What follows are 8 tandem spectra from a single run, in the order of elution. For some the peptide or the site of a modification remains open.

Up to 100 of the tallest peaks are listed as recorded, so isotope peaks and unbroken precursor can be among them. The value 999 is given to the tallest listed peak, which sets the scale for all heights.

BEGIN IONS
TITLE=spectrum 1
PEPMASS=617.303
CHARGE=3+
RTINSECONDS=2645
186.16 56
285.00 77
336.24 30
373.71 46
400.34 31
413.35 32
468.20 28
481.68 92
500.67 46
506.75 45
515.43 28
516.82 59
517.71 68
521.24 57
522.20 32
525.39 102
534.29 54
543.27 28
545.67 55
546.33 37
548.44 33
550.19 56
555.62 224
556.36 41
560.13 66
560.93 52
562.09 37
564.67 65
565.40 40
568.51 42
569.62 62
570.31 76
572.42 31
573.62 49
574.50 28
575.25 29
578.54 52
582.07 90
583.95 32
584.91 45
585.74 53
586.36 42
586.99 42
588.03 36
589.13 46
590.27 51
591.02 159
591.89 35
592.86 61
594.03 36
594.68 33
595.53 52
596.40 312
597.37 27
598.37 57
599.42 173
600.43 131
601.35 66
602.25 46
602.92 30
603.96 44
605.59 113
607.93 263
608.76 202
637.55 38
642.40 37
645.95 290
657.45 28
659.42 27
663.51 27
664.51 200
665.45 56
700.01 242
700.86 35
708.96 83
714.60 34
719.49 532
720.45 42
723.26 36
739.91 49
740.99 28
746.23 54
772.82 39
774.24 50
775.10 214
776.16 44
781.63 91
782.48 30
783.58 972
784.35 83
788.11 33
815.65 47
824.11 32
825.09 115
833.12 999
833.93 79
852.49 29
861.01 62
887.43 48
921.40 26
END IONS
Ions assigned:
534.29: y5
481.68: y8++
596.40: y10++
645.95: y11++
719.49: y12++
783.58: y13++
833.12: y14++
555.62: y14+++
186.16: b2
413.35: b4
659.42: b6
Best hit: (+57.02)-GAVQFVTQYQHSSGQR [likely]

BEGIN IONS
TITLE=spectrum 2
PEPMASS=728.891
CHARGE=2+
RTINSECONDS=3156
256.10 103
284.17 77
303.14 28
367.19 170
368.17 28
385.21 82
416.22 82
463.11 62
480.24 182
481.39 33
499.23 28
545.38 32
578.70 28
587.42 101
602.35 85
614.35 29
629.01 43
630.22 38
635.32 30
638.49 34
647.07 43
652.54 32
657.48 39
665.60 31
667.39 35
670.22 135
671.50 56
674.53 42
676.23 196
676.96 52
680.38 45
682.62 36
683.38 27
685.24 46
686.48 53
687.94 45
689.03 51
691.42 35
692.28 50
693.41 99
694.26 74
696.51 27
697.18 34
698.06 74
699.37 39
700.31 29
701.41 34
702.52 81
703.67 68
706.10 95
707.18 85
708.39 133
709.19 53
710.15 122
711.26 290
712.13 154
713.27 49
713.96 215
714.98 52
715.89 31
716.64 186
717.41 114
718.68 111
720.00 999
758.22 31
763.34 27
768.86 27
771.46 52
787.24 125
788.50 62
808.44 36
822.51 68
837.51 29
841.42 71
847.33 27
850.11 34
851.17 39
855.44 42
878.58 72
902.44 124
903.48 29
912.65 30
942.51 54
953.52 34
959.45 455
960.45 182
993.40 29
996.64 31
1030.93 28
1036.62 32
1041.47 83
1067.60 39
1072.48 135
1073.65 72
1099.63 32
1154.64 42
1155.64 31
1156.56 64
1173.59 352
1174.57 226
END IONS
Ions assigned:
303.14: y2
416.22: y3
545.38: y4
602.35: y5
787.24: y7
902.44: y8
959.45: y9
1072.48: y10
1173.59: y11
587.42: y11++
284.17: b2
385.21: b3
670.22: b6
855.44: b8
1041.47: b10
1154.64: b11
699.37: y6-NH3
1156.56: y11-NH3
367.19: b3-H2O
837.51: b8-H2O
256.10: a2
480.24: b4-H2O or y9++
720.00: precursor-H2O++
368.17: b3-H2O 13C
903.48: y8 13C
960.45: y9 13C
1073.65: y10 13C
1174.57: y11 13C
Best hit: (+57.02)-LLTIGDANGEIQR [likely]

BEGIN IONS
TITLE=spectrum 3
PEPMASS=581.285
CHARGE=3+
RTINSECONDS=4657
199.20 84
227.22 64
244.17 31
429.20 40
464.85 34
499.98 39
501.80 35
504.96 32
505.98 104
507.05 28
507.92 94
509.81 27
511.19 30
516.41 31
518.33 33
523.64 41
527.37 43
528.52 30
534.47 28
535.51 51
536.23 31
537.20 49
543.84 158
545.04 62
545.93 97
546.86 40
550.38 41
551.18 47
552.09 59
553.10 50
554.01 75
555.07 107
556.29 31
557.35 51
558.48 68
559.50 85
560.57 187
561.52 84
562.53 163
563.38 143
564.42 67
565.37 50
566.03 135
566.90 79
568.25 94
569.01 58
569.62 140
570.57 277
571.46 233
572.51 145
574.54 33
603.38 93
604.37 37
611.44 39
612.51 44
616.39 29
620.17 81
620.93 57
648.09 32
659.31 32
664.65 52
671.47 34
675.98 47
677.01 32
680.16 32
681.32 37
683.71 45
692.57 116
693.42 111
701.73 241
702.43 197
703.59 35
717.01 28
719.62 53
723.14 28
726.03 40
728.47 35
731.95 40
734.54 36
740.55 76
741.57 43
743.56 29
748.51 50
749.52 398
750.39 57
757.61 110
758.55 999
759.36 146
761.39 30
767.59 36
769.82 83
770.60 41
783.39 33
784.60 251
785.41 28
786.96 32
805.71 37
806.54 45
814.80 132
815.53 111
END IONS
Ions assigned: -
Best hit: no confident match

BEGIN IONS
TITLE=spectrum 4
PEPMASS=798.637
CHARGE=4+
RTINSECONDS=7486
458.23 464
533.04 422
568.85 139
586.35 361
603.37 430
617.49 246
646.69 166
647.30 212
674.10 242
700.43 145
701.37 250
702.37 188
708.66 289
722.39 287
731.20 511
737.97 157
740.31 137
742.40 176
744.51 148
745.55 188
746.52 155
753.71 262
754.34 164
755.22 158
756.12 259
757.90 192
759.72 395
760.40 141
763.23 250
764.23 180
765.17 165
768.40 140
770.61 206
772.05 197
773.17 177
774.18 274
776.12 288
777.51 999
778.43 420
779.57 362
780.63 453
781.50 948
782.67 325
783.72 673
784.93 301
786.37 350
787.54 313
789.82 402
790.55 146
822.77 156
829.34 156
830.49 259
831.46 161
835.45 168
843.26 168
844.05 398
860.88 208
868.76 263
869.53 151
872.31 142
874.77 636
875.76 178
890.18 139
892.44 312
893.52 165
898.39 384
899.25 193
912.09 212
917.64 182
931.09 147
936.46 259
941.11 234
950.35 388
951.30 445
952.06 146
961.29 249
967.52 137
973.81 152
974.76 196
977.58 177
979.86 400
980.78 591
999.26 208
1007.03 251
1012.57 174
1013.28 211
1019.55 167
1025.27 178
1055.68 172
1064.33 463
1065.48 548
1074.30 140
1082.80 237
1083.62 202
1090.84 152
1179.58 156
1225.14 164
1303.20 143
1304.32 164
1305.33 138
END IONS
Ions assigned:
458.23: y3
586.35: y4
701.37: y5
830.49: y6
977.58: y7
1179.58: y9
999.26: y16++
874.77: y23+++
898.39: y24+++
759.72: b16++
950.35: y15++ or b19++
1064.33: y8 or b21++
831.46: y6 13C
Best hit: GVDLDAPGSINGVPLLEVDLDSFEDKPWR, carrying a potassium ion in place of a proton (+37.956 Da) at an undetermined site [probable]
Protein: Pre-mRNA 3'-end-processing factor FIP1 (Fip1l1, Q5U317); Location: 137-165; Protein's organism: Rattus norvegicus

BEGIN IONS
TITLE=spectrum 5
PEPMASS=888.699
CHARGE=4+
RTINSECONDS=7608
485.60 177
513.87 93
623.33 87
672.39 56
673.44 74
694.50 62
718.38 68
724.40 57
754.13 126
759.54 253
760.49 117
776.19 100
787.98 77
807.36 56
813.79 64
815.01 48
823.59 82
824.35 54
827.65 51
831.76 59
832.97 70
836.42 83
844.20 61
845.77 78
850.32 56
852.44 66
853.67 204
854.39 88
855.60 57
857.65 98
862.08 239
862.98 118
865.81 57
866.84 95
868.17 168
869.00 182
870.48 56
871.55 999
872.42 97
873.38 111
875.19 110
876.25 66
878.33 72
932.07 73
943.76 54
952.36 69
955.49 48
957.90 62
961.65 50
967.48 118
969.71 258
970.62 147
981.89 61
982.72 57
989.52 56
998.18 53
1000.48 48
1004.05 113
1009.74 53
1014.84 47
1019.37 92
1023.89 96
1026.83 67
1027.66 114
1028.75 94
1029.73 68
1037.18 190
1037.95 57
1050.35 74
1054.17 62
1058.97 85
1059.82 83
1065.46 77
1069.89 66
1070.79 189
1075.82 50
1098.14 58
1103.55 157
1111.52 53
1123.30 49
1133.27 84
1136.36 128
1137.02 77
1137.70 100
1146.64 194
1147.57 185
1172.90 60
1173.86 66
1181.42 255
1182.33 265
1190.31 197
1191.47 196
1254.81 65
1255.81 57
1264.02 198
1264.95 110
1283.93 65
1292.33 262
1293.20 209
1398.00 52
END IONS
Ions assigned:
672.39: y6
759.54: y7
969.71: y9
485.60: y9++
513.87: y10++
967.48: y17++
1023.89: y18++
1123.30: y20++
875.19: b16++
1146.64: b20++
1190.31: b21++
1264.02: b22++
1292.33: b23++
1137.70: b20-H2O++
1058.97: y19++ or y29-H2O+++
760.49: y7 13C
970.62: y9 13C
Best hit: LFVGGLNFNTDEQALEDH(+57.02)FSSFGPISEVVVVK [unlikely] or LFVGGLNFNTDEQALED(+57.02)HFSSFGPISEVVVVK [unlikely] or LFVGGLNFNTDEQALE(+57.02)DHFSSFGPISEVVVVK [unlikely]

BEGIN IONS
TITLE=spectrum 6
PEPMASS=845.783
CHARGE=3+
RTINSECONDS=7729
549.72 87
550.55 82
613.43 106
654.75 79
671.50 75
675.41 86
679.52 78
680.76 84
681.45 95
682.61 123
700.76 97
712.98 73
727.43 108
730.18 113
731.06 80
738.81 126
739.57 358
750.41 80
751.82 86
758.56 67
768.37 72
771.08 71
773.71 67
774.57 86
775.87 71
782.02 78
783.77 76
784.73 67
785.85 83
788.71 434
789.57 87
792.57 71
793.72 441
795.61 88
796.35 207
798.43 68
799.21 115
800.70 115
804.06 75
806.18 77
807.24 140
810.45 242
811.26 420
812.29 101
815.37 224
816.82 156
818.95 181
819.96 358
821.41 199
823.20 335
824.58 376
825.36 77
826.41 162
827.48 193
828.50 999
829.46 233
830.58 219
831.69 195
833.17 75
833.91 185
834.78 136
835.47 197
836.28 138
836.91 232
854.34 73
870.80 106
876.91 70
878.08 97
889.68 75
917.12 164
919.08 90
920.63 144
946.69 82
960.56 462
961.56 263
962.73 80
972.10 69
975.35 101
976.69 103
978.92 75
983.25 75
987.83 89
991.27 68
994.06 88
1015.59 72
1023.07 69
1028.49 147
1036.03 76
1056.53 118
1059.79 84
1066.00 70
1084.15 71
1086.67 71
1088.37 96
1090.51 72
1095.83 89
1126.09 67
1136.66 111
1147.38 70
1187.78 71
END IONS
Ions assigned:
750.41: y6
960.56: y8
792.57: b7
682.61: b11++
738.81: b12++
788.71: b13++
836.91: b14++
961.56: y8 13C
Best hit: (+57.02)-GVRPDPLQQWELVPIEVFEAR [unlikely]

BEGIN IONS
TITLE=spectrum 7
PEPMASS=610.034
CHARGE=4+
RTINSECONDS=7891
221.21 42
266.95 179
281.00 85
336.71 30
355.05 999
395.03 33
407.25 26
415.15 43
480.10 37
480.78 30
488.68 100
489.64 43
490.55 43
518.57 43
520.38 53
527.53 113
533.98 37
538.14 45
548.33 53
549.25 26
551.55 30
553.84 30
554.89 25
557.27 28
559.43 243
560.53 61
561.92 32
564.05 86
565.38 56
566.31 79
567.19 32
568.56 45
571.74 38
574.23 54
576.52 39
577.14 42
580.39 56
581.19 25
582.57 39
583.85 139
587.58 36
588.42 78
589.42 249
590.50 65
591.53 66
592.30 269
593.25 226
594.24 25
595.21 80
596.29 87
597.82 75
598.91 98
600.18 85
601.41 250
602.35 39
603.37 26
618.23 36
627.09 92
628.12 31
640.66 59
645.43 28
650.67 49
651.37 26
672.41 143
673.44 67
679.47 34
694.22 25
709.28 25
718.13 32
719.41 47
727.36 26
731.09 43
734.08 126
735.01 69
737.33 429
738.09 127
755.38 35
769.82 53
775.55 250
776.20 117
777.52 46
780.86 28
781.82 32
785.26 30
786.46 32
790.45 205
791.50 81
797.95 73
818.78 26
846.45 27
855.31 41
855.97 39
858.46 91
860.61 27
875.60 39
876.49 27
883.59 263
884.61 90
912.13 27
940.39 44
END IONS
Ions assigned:
559.43: y5
672.41: y6
858.46: y7
737.33: y18+++
775.55: y19+++
734.08: b12++
790.45: b13++
883.59: b14++
355.05: y3-H2O
596.29: b6-H2O
560.53: y5 13C
673.44: y6 13C
Best hit: LDSNALHC(+57.02)DC(+57.02)EILWLADLLK with a calcium ion in place of two protons (+37.947 Da); the site is not settled [possible]

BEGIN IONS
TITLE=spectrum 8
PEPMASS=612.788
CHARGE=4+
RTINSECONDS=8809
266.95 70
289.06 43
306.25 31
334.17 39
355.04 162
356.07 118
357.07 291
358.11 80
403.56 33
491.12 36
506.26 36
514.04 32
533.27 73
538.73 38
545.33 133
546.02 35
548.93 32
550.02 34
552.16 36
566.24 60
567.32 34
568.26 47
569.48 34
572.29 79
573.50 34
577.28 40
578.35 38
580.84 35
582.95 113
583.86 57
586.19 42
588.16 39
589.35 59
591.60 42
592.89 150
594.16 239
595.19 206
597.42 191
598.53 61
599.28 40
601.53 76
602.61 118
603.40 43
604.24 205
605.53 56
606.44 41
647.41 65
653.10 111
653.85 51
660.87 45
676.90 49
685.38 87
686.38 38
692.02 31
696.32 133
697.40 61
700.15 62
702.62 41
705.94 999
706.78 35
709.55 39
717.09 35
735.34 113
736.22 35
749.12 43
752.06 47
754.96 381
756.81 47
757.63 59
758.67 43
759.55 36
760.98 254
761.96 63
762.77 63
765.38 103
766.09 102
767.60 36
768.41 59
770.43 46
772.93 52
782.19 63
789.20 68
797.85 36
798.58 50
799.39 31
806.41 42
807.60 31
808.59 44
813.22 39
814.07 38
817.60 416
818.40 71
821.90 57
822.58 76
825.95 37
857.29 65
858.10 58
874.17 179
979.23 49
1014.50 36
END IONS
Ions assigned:
735.34: y6
806.41: y7
696.32: y12++
760.98: y13++
817.60: y14++
874.17: y15++
334.17: b2
765.38: b13++
736.22: y6 13C
Best hit: WFSAPLLLEASEFLAEDSQEK and a calcium ion in place of two protons (+37.947 Da), position not fixed by the fragments [probable]

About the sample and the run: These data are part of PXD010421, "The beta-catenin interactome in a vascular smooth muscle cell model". Species sampled: Rattus norvegicus. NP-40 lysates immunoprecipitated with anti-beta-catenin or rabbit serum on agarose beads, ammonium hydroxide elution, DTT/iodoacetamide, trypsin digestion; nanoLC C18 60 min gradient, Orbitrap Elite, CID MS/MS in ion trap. Experimental condition: strain: A10 (ATCC CRL-1476); material: aortic vascular smooth muscle cells; medium: high glucose DMEM with 10% fetal bovine serum; treatment: rabbit serum control pull-down; extract: immunoprecipitate eluate. Proteolysis: trypsin. Setup: LTQ Orbitrap Elite, CID. Fragment m/z values are accurate only to about 0.5.